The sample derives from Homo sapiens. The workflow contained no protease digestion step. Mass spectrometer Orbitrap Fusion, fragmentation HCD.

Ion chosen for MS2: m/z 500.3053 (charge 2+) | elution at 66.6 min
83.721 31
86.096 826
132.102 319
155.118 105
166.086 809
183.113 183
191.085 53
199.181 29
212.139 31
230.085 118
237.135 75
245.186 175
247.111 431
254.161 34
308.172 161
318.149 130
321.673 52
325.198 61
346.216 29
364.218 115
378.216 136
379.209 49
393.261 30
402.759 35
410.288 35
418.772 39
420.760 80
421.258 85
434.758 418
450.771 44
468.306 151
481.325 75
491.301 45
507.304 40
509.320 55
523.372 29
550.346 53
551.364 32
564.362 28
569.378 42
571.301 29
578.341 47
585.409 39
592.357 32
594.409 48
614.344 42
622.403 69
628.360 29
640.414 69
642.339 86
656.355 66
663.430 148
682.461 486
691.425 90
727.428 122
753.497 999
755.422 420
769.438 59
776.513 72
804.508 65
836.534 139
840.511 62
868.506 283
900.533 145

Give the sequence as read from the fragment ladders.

At charge 2+, a precursor m/z of 500.3053 gives a neutral mass of 998.596 Da.

The y-ion series, read from the C-terminus, with a start of 19.018 (water plus a proton):
y1 132.102: +113.084 = L/I
y2 245.186: +113.084 = L/I
y? 585.409: +340.223 = a gap, left open
y? 682.461: +97.052 = P
y? 753.497: +71.036 = A
y? 900.533: +147.036 = M(+15.99)
Step from the last y ion to MH+: 99.07 = V

Take a proton (1.007) as the start and read the b series from the N-terminus:
b2 247.111: +246.104 = a gap that may be M(+15.99) + V (this step gives no order)
b3 318.149: +71.038 = A
b5 571.301: +253.152 = a gap that may be P + R (this step gives no order)
b6 642.339: +71.038 = A
b7 755.422: +113.083 = L/I
b8 868.506: +113.084 = L/I
From the last b ion up to MH+ less water: 113.09 = L/I

Across the two ladders, b 571.301 to the complement of y 585.409: 156.10 = R

Result: VM[Oxidation]APRALLL, 998.595 Da (calculated). These steps cannot tell L from I.

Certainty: 0.99
Identified fragments: [(86.096, "imm(L/I)"), (132.102, "y1"), (183.113, "b2-CH4SO"), (245.186, "y2"), (247.111, "b2"), (254.161, "int. PR"), (318.149, "b3"), (321.673, "b6++"), (325.198, "int. APR"), (378.216, "b7++"), (418.772, "y8-CH4SO++"), (434.758, "b8++"), (450.771, "y8++"), (468.306, "precursor-CH4SO++"), (491.301, "precursor-H2O++"), (507.304, "b5-CH4SO"), (551.364, "int. PRALL"), (571.301, "b5"), (578.341, "b6-CH4SO"), (585.409, "y5"), (614.344, "a6"), (642.339, "b6"), (682.461, "y6"), (691.425, "b7-CH4SO"), (727.428, "a7"), (753.497, "y7"), (755.422, "b7"), (804.508, "b8-CH4SO"), (836.534, "y8-CH4SO"), (840.511, "a8"), (868.506, "b8"), (900.533, "y8")]